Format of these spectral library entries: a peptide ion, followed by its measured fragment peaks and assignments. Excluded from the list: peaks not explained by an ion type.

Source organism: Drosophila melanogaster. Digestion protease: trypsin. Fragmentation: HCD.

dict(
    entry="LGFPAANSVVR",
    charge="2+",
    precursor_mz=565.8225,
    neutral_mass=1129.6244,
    msms=[(120.082, 100, "Imm-F"), (141.103, 14, "internal PA-CO"), (158.093, 4, "y1-NH3"), (169.098, 18, "internal PA"), (171.114, 10, "b2"), (175.120, 17, "y1"), (217.135, 3, "internal FP-CO"), (240.135, 4, "internal PAA"), (245.129, 3, "internal FP"), (318.182, 3, "b3"), (354.177, 3, "internal PAAN"), (407.234, 29, "y8^2"), (460.290, 4, "y4"), (557.310, 3, "b6"), (574.334, 11, "y5"), (645.371, 30, "y6"), (716.409, 35, "y7"), (796.442, 3, "y8-NH3"), (813.462, 87, "y8"), (1017.550, 13, "y10")]
)
Match confidence: 99%

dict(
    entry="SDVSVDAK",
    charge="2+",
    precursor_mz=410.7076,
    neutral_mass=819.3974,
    msms=[(129.103, 100, "y1-H2O"), (130.087, 22, "y1-NH3"), (147.113, 66, "y1"), (175.072, 38, "a2"), (200.140, 16, "y2-H2O"), (203.067, 46, "b2"), (218.151, 61, "y2"), (284.125, 5, "b3-H2O"), (302.136, 25, "b3"), (315.166, 5, "y3-H2O"), (333.178, 31, "y3"), (373.172, 7, "internal SVDA"), (401.204, 7, "internal DVSV"), (432.246, 27, "y4"), (519.279, 81, "y5"), (618.348, 62, "y6"), (733.374, 11, "y7")]
)
Match confidence: 99%

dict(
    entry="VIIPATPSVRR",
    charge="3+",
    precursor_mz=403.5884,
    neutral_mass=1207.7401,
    msms=[(112.088, 6, "Imm-R-NH3"), (158.093, 5, "y1-NH3"), (175.120, 54, "y1"), (185.166, 100, "a2"), (213.161, 70, "b2"), (270.146, 17, "internal PAT"), (307.692, 6, "y5^2"), (358.216, 7, "y6^2"), (393.734, 5, "y7^2"), (442.261, 81, "y8^2"), (498.803, 20, "y9^2"), (597.348, 12, "y5-NH3"), (614.376, 28, "y5"), (698.398, 8, "y6-NH3"), (715.424, 4, "y6"), (769.436, 5, "y7-NH3"), (786.461, 9, "y7"), (883.513, 4, "y8")]
)
Match confidence: 99%

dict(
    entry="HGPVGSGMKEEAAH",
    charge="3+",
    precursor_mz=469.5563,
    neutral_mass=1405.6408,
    msms=[(102.056, 2, "Imm-E"), (104.054, 9, "Imm-M"), (110.072, 100, "Imm-H"), (127.087, 4, "internal GP-CO"), (138.067, 3, "y1-H2O"), (155.082, 9, "internal GP"), (156.077, 77, "y1"), (167.094, 9, "a2"), (169.134, 7, "internal PV-CO"), (195.089, 30, "b2"), (197.129, 2, "internal PV"), (209.104, 2, "y2-H2O"), (227.115, 9, "y2"), (254.151, 4, "internal GPV"), (298.152, 6, "y3"), (312.120, 3, "internal EEA-H2O"), (330.131, 2, "internal EEA"), (342.671, 2, "y6^2"), (363.216, 2, "a4"), (391.210, 6, "b4"), (409.185, 3, "y4-H2O"), (427.195, 6, "y4"), (448.231, 4, "b5"), (508.729, 3, "y10^2"), (517.255, 2, "b6-H2O"), (535.266, 2, "b6"), (538.228, 6, "y5-H2O"), (556.238, 14, "y5"), (574.276, 7, "b7-H2O"), (592.286, 12, "b7"), (606.789, 4, "y12^2"), (626.295, 3, "b13^2"), (635.300, 7, "y13^2"), (684.333, 10, "y6"), (695.333, 6, "a8"), (705.320, 3, "b8-H2O"), (723.328, 16, "b8"), (872.396, 3, "y8"), (1016.451, 8, "y10"), (1115.523, 4, "y11")]
)
Match confidence: 99%